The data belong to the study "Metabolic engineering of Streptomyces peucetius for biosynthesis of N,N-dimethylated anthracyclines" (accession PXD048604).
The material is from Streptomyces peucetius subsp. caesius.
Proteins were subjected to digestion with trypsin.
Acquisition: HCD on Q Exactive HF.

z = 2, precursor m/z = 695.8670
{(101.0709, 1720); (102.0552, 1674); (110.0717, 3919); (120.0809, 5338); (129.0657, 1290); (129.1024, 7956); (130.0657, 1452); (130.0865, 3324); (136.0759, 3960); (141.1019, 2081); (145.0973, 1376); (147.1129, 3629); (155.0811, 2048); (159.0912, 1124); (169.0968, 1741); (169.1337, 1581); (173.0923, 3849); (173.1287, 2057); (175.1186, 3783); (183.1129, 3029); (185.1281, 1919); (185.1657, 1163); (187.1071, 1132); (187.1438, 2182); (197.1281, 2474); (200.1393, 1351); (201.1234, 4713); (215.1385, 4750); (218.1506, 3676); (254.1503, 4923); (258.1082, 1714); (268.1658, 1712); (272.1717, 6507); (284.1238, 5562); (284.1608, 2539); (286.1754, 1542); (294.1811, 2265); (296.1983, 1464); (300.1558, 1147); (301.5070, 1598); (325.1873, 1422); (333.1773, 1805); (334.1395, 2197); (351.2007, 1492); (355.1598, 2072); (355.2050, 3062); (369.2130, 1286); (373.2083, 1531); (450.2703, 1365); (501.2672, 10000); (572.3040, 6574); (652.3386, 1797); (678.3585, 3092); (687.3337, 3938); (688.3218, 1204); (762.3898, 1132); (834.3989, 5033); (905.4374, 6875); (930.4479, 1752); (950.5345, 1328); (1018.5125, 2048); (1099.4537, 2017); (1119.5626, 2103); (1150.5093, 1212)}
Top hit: ATVTLAFDAPADAK (prob. 99%)
PTMs: none | Chemical formula: C62H99N15O21 | Theoretical neutral mass: 1389.7140 Da | Mass error: +3.9 ppm | Explained intensity: 63% | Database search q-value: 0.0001 | Precursor neutral mass: 1389.719 Da | Stretches of unproven order: A1-T2, P10-A11
Explained peaks:
  120.08 immonium F
  129.10 y1-H2O
  130.09 y1-NH3
  141.10 internal AP-CO
  145.10 a2
  147.11 y1
  155.08 b2-H2O
  169.10 internal AP
  173.09 b2
  185.13 internal LA
  187.14 internal TL-CO
  197.13 internal TL-H2O
  200.14 y2-H2O
  201.12 y2-NH3
  215.14 internal TL
  218.15 y2
  254.15 b3-H2O
  258.11 internal ADA
  268.17 internal TLA-H2O
  284.12 internal DAP
  286.18 internal TLA
  333.18 y3
  334.14 internal AFD
  355.16 internal DAPA
  373.21 b4
  501.27 y5
  572.30 y6
  687.33 y7
  834.40 y8
  905.44 y9
  1018.51 y10
  1119.56 y11